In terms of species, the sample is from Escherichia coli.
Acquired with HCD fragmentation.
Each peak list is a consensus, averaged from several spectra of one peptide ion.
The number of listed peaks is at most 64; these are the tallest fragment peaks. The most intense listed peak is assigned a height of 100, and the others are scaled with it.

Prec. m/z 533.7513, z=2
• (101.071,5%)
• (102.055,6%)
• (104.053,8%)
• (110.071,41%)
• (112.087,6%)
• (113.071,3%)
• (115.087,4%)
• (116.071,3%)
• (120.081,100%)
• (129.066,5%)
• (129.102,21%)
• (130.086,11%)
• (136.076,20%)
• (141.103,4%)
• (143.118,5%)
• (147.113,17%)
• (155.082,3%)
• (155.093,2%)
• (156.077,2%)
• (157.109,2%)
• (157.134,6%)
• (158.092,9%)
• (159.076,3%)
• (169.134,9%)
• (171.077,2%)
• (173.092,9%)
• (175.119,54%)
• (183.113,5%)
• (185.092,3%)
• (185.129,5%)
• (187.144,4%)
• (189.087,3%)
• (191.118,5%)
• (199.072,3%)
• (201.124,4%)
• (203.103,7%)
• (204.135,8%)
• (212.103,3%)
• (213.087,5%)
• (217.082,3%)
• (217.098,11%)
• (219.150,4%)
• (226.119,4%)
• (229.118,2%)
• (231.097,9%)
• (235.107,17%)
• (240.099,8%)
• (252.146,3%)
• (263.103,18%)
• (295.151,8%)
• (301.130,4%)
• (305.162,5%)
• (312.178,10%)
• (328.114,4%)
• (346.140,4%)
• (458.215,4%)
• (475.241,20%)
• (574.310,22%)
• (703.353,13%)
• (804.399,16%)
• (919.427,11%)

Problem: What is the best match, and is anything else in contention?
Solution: FDTEVYHR
ID confidence: very high, 99%

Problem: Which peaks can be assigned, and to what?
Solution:
102.055 → immonium E
110.071 → immonium H
112.087 → immonium R-NH3
120.081 → immonium F
136.076 → immonium Y
157.109 → y1-H2O
158.092 → y1-NH3
175.119 → y1
189.087 → internal DT-CO
199.072 → internal DT-H2O
201.124 → internal EV-CO
203.103 → internal TE-CO
213.087 → internal TE-H2O
217.082 → internal DT
229.118 → internal EV
231.097 → internal TE
235.107 → a2
263.103 → b2
295.151 → y2-NH3
301.130 → internal YH
312.178 → y2
346.140 → b3-H2O
458.215 → y3-NH3
475.241 → y3
574.310 → y4
703.353 → y5
804.399 → y6
919.427 → y7